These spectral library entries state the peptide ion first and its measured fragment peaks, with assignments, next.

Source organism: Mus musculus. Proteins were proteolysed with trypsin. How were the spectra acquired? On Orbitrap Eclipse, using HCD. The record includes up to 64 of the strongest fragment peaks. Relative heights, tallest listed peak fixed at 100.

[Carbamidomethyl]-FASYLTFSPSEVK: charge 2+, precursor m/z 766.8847
102.055;4 = E immonium
113.071;4
120.081;14 = F immonium
129.102;15 = y1-H2O+
132.081;12
136.075;16 = Y immonium
141.103;4
143.118;3
147.113;7 = y1+
159.091;4
169.097;4
169.133;4
175.119;9
177.102;100 = a1+
178.052;4
181.631;7
185.093;5 = SP internal
185.165;6
199.180;5
210.024;5
215.139;4 = LT internal
223.108;5 = SY-CO internal
226.118;4
228.134;5
246.182;7 = y2+
248.139;71 = a2+
251.102;6 = SY internal
256.130;6
258.112;4
259.107;4
276.134;33 = b2+
296.125;4 = PSE-H2O internal
297.123;4
300.134;4
314.135;9 = PSE internal
318.145;6
328.130;5
345.157;34 = b3-H2O+
363.168;13 = b3+
385.170;6
413.205;12 = PSEV internal
435.204;5
447.216;4
472.243;4
480.227;6
500.233;4
508.220;12 = b4-H2O+
559.309;42 = y5+
570.674;4
602.177;5
612.386;13
636.302;4
639.314;4 = b5+
646.340;20 = y6+
688.815;4
736.872;7
775.392;4 = y7-H2O+
793.407;17 = y7+
894.456;38 = y8+
1007.542;24 = y9+
1170.595;12 = y10+
1239.633;5 = y11-H2O+
1257.634;27 = y11+
1328.677;7 = y12+
How sure: 0.85